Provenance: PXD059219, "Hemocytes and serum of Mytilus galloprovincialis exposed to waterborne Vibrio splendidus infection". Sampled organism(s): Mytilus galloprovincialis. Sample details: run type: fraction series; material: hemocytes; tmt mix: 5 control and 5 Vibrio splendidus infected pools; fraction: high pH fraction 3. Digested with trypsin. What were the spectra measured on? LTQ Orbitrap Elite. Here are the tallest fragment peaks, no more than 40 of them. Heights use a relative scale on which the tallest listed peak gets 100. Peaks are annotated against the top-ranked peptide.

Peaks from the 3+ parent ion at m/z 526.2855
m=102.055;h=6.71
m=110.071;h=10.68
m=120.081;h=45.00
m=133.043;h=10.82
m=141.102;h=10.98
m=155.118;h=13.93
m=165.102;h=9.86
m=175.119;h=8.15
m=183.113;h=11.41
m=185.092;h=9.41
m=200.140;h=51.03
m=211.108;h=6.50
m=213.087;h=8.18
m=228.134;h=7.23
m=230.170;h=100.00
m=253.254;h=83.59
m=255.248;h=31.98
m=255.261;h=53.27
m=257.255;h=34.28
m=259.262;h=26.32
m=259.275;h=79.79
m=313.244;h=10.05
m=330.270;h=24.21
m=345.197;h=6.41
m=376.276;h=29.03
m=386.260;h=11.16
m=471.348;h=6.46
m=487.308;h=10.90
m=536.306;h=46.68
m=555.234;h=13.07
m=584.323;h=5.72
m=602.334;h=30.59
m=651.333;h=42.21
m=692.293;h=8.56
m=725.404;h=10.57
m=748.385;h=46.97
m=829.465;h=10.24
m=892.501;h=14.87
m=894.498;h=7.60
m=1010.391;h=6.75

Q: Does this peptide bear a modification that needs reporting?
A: Yes, namely a TMT 6/10/11-plex tag on K3, carbamidomethylation on C8 and a TMT 6/10/11-plex tag on K9.

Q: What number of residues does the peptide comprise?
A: The peptide is 9 residues long.

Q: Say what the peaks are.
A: y1 +K(+229.16) 376.276; y2 +C(+57.02) 536.306; y3 +D 651.333; y4 +P 748.385; b2 +NL 228.134; b5 +K(+229.16)ED 829.465; b2-NH3 211.108; a2 200.140; internal K(+229.16)ED-H2O 584.323; internal K(+229.16)ED 602.334; imm E 102.055; imm C(cam) 133.043; tag ion 230.170

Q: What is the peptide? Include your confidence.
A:
1. NLK(+229.16)EDPDC(+57.02)K(+229.16) - 99%

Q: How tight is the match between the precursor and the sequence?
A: Theoretical m/z = 526.2850, thus error = +0.9 ppm.

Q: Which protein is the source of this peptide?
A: Plastin-3 (MGAL_10B016256, A0A8B6C763), residues 133 to 141.

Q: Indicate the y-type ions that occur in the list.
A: y1, y2, y3 and y4.

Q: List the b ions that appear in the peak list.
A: b2 and b5.